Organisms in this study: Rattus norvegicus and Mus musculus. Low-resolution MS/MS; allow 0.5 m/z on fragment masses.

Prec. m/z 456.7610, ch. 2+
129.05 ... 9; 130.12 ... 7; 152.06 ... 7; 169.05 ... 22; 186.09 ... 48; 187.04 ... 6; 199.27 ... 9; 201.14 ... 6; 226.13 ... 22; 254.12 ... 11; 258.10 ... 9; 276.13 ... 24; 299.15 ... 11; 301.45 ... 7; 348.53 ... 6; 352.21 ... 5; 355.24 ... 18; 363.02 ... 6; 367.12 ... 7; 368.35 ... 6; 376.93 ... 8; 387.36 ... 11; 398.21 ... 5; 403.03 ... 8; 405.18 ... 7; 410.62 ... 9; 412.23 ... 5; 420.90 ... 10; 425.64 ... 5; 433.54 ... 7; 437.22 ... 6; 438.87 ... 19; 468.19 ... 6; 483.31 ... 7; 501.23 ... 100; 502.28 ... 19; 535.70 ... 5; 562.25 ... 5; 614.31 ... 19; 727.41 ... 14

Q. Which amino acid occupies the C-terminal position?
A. K, that is, lysine.

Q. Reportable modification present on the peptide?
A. Yes. Reportable: acetylation on K9.

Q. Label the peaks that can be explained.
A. y2 +SK(+42.01) (276.13), y5 +PGA (501.23), y6 +L (614.31), y7 +L (727.41), b2 +AN (186.09), b3 +L (299.15), b4 +L (412.23), y2-H2O (258.10), y5-H2O (483.31), y7-H2O++ (355.24), b2-NH3 (169.05), y5 isotope (502.28)

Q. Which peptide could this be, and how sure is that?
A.
- ANLLPGASK(+42.01) - 0.99

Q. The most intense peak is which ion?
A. You are looking at y5 at m/z 501.23, which corresponds to the last 5 residues (PGASK), charge 1+.

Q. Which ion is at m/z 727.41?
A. It is y7 at m/z 727.41: the last 7 residues (LLPGASK), charge 1+.

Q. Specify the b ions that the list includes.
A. b2, b3 and b4.